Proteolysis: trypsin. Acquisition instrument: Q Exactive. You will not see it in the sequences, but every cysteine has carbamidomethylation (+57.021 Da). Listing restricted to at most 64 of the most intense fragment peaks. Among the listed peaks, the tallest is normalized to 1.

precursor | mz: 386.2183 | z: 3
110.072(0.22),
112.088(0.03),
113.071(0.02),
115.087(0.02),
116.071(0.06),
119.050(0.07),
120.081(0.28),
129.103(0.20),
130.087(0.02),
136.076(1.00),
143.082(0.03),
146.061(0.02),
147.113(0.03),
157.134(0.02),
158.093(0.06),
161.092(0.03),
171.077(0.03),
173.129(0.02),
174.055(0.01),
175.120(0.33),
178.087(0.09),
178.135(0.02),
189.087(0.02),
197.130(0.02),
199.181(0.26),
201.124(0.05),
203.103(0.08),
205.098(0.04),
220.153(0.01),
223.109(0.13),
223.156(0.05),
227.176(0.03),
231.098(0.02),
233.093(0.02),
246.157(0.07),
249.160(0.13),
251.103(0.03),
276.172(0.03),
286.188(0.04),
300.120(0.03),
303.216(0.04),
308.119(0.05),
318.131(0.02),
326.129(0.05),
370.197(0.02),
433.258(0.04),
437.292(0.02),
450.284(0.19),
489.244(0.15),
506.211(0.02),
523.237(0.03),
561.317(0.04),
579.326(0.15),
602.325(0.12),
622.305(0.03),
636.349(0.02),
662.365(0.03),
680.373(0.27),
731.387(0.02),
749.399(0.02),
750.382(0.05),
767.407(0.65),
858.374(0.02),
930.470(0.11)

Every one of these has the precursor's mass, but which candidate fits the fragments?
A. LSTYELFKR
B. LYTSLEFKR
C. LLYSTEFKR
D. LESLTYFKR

The answer is C. Match counts for b and y ions: 4 for A, 4 for B, 8 for C and 3 for D.

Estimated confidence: 0.99
Ion assignments: 112.088 -> Imm-R-NH3; 120.081 -> Imm-F; 136.076 -> Imm-Y; 158.093 -> y1-NH3+; 161.092 -> int(ST-CO); 171.077 -> int(ST-H2O); 175.120 -> y1+; 189.087 -> int(ST); 199.181 -> a2+; 203.103 -> int(TE-CO); 223.109 -> int(YS-CO); 227.176 -> b2+; 231.098 -> int(TE); 233.093 -> int(YS-H2O); 251.103 -> int(YS); 276.172 -> int(FK); 286.188 -> y2-NH3+; 300.120 -> int(STE-H2O); 303.216 -> y2+; 318.131 -> int(STE); 433.258 -> y3-NH3+; 450.284 -> y3+; 561.317 -> y4-H2O+; 579.326 -> y4+; 662.365 -> y5-H2O+; 680.373 -> y5+; 749.399 -> y6-H2O+; 750.382 -> y6-NH3+; 767.407 -> y6+; 930.470 -> y7+